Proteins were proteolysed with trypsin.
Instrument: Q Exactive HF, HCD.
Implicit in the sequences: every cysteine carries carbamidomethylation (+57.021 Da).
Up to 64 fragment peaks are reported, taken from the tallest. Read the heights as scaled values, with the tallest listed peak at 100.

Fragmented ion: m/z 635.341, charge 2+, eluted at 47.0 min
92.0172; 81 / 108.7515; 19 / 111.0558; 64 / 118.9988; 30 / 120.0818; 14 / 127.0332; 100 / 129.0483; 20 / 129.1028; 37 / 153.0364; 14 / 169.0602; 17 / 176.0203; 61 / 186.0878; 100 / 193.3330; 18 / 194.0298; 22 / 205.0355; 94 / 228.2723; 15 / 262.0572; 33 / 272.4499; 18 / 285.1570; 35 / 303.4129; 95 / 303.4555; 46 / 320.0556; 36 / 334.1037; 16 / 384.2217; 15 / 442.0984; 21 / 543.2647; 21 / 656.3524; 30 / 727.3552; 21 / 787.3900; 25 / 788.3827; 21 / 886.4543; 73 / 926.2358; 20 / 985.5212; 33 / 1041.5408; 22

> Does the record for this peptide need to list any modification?
None to report.

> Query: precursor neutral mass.
Taking the proton mass 1.00728 off the m/z and then multiplying by 2 gives 1268.667 Da.

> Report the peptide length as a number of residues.
It contains 12 residues.

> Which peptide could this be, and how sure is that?
GQVVVMIHSGSR, 99%

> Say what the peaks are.
169.0602 is b2-NH3; 186.0878 is b2; 285.1570 is b3; 384.2217 is b4; 543.2647 is y5; 656.3524 is y6; 787.3900 is y7; 886.4543 is y8; 985.5212 is y9

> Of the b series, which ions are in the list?
b2, b3 and b4.

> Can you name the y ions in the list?
y5, y6, y7, y8 and y9.

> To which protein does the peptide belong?
RNA-splicing ligase RtcB homolog (Dvir\GJ18257, B4M963), residues 253 to 264.

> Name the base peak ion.
The peak at m/z 186.0878 is assigned to b2, which represents the first 2 residues (GQ), charge 1+.